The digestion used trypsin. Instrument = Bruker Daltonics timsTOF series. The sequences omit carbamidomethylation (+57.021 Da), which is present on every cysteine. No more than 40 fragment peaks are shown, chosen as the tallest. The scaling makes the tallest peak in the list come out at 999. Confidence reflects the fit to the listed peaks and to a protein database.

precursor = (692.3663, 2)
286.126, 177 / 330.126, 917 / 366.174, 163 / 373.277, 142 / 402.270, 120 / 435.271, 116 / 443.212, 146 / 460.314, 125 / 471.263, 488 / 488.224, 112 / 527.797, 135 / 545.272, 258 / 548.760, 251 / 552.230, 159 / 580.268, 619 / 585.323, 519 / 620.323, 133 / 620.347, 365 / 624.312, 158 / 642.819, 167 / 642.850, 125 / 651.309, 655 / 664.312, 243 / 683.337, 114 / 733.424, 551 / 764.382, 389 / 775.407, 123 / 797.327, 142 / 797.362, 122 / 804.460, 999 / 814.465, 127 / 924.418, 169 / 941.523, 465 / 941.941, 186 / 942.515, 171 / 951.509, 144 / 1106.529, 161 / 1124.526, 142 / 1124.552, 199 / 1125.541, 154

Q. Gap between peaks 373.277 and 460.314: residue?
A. The residue mass of serine (S) is 87.032, which matches the gap of 87.037.

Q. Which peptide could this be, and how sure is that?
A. VDDIHAICSLLK
Conf.: 0.99

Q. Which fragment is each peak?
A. 804.460 = y7, 330.126 = b3, 651.309 = b6, 580.268 = b5, 733.424 = y6, 585.323 = y10++, 471.263 = y8++, 941.523 = y8, 764.382 = b7, 620.347 = y5, 1124.552 = b10, 924.418 = b8, 366.174 = int(DIH), 1106.529 = b10-H2O, 443.212 = b4, 373.277 = y3, 460.314 = y4, 435.271 = int(IHAI)